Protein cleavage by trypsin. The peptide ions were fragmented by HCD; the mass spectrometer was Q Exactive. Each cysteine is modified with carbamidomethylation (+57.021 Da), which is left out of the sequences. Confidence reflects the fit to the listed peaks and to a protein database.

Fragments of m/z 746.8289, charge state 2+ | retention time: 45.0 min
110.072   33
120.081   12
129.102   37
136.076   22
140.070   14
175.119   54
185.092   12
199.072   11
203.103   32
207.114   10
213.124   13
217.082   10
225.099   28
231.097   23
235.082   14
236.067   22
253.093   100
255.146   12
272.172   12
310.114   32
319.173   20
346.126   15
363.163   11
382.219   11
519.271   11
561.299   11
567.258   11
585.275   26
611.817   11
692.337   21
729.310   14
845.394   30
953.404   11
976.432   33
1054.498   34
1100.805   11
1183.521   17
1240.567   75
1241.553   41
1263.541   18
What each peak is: y1 = 175.119, y3 = 319.173, y5 = 561.299, y6 = 692.337, y9 = 1054.498, y11 = 1240.567, b2 = 253.093, b3 = 310.114, b2-H2O = 235.082, a2 = 225.099, ES-H2O internal = 199.072, ES internal = 217.082, SFQ internal = 363.163, immonium H = 110.072, immonium F = 120.081
Putative peptide: DHGESFQMLESGR
Reliability: 99%
Modifications: none
Mass error: +1.3 ppm
Matched intensity: 50%
Precursor neutral mass: 1491.643 Da